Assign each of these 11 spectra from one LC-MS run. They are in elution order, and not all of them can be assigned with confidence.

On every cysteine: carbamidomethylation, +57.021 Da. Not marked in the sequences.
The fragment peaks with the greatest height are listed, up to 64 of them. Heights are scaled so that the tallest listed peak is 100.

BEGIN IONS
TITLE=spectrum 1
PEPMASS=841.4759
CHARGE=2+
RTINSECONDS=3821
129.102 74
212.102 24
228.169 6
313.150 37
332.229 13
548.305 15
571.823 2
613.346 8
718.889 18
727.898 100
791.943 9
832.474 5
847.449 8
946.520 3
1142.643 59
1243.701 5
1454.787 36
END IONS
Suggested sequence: VKPNTPVVAIDTDGKK
Estimated probability: 99%
Formula: C74H128N20O24
Monoisotopic mass: 1680.9410 Da
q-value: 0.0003
Protein match: Large ribosomal subunit assembly factor BipA (typA, A0AAD0LBC2)
Identified fragments:
332.229,y3 +GKK
548.305,y5 +TD
847.449,y8 +AID
946.520,y9 +V
1142.643,y11 +PV
571.823,y11 2+
1243.701,y12 +T
1454.787,y14 +PN
727.898,y14 2+
791.943,y15 2+ +K
228.169,b2 +VK
129.102,y1-H2O
613.346,y12-H2O 2+
718.889,y14-H2O 2+
832.474,precursor-H2O 2+
212.102,internal PN
313.150,internal PNT

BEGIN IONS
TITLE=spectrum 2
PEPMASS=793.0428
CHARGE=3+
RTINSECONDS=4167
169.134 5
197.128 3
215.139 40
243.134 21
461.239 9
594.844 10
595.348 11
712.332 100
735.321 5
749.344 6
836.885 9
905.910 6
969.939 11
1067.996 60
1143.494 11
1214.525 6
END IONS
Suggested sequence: IEPVEHHLAHASSAYHCSGFK
Estimated probability: 90%
Formula: C105H153N31O31S
Monoisotopic mass: 2376.1069 Da
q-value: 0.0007
Protein match: Carbamoyltransferase (PP_4944, Q88D83)
Identified fragments:
735.321,y6
1143.494,y10
1214.525,y11 +A
836.885,y15 2+
969.939,y17 2+ +EH
1067.996,y19 2+ +PV
712.332,y19 3+
243.134,b2 +IE
215.139,a2
169.134,internal PV-CO
197.128,internal PV

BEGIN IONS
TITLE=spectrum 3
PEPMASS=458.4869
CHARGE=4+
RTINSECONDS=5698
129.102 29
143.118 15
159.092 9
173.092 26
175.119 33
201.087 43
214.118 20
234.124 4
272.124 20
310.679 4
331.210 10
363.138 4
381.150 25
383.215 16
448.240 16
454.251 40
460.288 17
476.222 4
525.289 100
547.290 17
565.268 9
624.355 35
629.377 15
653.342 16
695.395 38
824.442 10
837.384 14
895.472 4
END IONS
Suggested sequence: ENHIAASGGVAEAVAAAHR
Estimated probability: 99%
Formula: C76H123N27O26
Monoisotopic mass: 1829.9133 Da
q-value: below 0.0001
Protein match: Probable nicotinate-nucleotide pyrophosphorylase [carboxylating] (nadC, Q88PR1)
Identified fragments:
175.119,y1 +R
383.215,y3 +AH
454.251,y4 +A
525.289,y5 +A
624.355,y6 +V
695.395,y7 +A
824.442,y8 +E
895.472,y9 +A
448.240,y9 2+
381.150,b3 +ENH
565.268,b5 +IA
837.384,b9
363.138,b3-H2O
476.222,b4-H2O
173.092,internal AE-CO
201.087,internal AE
214.118,internal GGV
272.124,internal AEA

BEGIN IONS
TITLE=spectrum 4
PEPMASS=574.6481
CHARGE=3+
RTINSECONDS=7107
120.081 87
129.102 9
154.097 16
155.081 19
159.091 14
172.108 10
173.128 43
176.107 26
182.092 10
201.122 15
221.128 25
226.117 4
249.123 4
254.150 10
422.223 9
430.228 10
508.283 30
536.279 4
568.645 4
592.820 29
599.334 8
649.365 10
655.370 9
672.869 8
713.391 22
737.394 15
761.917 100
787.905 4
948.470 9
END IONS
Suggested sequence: QAPGAILLDSARPGAER
Estimated probability: 90%
Formula: C73H124N24O24
Monoisotopic mass: 1720.9220 Da
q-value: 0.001
Protein match: aminodeoxychorismate synthase (pabB, Q88KG1)
Identified fragments:
422.223,y8 2+
536.279,y10 2+ +LD
592.820,y11 2+ +L
649.365,y12 2+ +I
713.391,y14 2+ +GA
761.917,y15 2+ +P
508.283,y15 3+
182.092,b2-H2O
172.108,a2
568.645,precursor-H2O 3+
226.117,internal APG

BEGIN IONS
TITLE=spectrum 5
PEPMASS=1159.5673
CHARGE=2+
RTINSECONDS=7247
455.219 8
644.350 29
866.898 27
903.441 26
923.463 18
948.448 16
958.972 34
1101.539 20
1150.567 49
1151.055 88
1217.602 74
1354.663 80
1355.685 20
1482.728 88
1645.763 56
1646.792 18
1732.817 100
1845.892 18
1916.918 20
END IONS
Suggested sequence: GSASVALSYGAHSNLCVNQINR
Estimated probability: 90%
Formula: C96H156N32O33S
Monoisotopic mass: 2317.1233 Da
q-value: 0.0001
Protein match: Isovaleryl-CoA dehydrogenase, mitochondrial (ivd, Q88FM5)
Identified fragments:
644.350,y5
903.441,y7 +CV
1217.602,y10 +SNL
1354.663,y11 +H
1482.728,y13 +GA
1645.763,y14 +Y
1732.817,y15 +S
866.898,y15 2+
1845.892,y16 +L
923.463,y16 2+
958.972,y17 2+ +A
1101.539,b12
1916.918,b19
455.219,b6-H2O
1150.567,precursor-H2O 2+
1151.055,precursor-NH3 2+

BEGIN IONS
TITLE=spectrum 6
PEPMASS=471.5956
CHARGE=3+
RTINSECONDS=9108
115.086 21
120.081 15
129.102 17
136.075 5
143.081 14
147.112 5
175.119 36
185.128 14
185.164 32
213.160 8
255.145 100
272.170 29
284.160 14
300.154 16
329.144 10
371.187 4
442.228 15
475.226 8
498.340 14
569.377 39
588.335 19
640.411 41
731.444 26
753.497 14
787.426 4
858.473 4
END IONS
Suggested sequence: AAIDALAAQAQELK
Estimated probability: 99%
Formula: C61H105N17O21
Monoisotopic mass: 1411.7671 Da
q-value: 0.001
Protein match: Excisionase domain protein (PP_4151, Q88FE6)
Identified fragments:
147.112,y1 +K
588.335,y5
787.426,y7 +AQ
858.473,y8 +A
143.081,b2 +AA
371.187,b4 +ID
442.228,b5 +A
129.102,y1-H2O
115.086,a2

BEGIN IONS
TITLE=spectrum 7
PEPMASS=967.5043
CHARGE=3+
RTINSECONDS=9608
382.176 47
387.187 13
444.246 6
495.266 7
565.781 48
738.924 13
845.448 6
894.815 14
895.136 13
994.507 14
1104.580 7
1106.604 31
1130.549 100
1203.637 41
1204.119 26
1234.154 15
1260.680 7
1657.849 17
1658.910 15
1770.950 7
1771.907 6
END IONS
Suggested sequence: AFYLAQSGRPGPVVVDIPKDMTNPAEK
Estimated probability: 60%
Identified fragments:
444.246,y4
1130.549,y10
565.781,y10 2+
1203.637,y23 2+
382.176,b3 +AFY
495.266,b4 +L
994.507,b9
1657.849,b16
1770.950,b17 +I

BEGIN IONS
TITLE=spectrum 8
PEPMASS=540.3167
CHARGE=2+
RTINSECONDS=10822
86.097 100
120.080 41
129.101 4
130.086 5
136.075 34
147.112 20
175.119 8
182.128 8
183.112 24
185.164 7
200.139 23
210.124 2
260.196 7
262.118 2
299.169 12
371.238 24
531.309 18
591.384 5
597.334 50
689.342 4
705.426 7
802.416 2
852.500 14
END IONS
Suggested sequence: QVFNFALIK
Estimated probability: 85%
Also possible: QVFNFALLK [10%]
Mass alone cannot separate the I and L versions.
Formula: C53H82N12O12
Monoisotopic mass: 1078.6175 Da
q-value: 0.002
Protein match: Beta-ketoacyl-acyl-carrier-protein synthase I (PP_4379, Q88ES4)
Identified fragments, assuming the first:
147.112,y1 +K
260.196,y2 +I
591.384,y5 +FAL
705.426,y6 +N
852.500,y7 +F
129.101,y1-H2O
130.086,y1-NH3
210.124,b2-H2O
689.342,b6-H2O
802.416,b7-H2O
200.139,a2
531.309,precursor-H2O 2+
262.118,internal FN
86.097,imm(L/I)
120.080,imm(F)

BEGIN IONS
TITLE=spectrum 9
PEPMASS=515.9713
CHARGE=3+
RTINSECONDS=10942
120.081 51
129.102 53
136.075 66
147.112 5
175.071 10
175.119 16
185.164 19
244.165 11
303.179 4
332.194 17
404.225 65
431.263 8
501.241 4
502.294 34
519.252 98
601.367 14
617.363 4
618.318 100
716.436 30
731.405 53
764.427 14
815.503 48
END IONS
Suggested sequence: LKFIDVVIVDTAGR
Estimated probability: 98%
Formula: C71H120N18O20
Monoisotopic mass: 1544.8926 Da
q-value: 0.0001
Protein match: Signal recognition particle protein (ffh, Q88MV7)
Identified fragments:
175.119,y1 +R
303.179,y3 +AG
404.225,y4 +T
519.252,y5 +D
618.318,y6 +V
731.405,y7 +I
617.363,b5
716.436,b6 +V
815.503,b7 +V
501.241,y5-H2O
120.081,imm(F)

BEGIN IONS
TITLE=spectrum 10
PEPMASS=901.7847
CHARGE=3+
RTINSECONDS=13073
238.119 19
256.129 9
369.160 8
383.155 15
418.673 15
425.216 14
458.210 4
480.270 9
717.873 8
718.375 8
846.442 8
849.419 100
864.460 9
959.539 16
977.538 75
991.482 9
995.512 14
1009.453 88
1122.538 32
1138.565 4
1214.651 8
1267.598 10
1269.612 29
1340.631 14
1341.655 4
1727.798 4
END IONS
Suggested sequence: HAVGGVLETLPASMAFLCPNVNSYR
Estimated probability: 90%
Formula: C119H187N33O35S2
Monoisotopic mass: 2702.3309 Da
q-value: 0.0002
Protein match: Glutamylpolyamine synthetase (spuI, Q88CJ6)
Identified fragments:
425.216,y3 +SYR
849.419,y7
1009.453,y8 +C
1122.538,y9 +L
1269.612,y10 +F
1340.631,y11 +A
864.460,b9
977.538,b10 +L
717.873,b15 2+
846.442,b9-H2O
959.539,b10-H2O
480.270,b10-H2O 2+
1214.651,b13-H2O
238.119,internal PAS-H2O
256.129,internal PAS
458.210,internal PASMA
718.375,b15 2+ 13C

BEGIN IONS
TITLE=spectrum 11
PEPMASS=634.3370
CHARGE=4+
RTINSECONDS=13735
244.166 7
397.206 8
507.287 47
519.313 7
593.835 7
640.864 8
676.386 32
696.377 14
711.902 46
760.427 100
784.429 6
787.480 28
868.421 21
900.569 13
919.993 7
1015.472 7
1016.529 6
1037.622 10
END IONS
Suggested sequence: GPLEWLGDFPAAGWHLTAAQLRK
Estimated probability: 90%
Formula: C119H176N32O30
Monoisotopic mass: 2533.3230 Da
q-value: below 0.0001
Protein match: 8-oxo-dGTP diphosphatase (PP_1348, Q88N67)
Identified fragments:
787.480,y7
900.569,y8 +L
1037.622,y9 +H
519.313,y9 2+
640.864,y11 2+ +GW
676.386,y12 2+ +A
711.902,y13 2+ +A
760.427,y14 2+ +P
507.287,y14 3+
919.993,y17 2+ +GDF
397.206,b4
696.377,b6 +WL
868.421,b8 +GD

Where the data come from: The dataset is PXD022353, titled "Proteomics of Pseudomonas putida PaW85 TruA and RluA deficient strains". Sample: Pseudomonas putida KT2440. Recorded for this sample: strain: PaW85 (KT2440 isogenic); material: whole cells; genotype: wild type; medium: M9 glucose + casamino acids; time: mid-log phase. Digestion of the proteins employed trypsin. Data were collected on LTQ Orbitrap XL.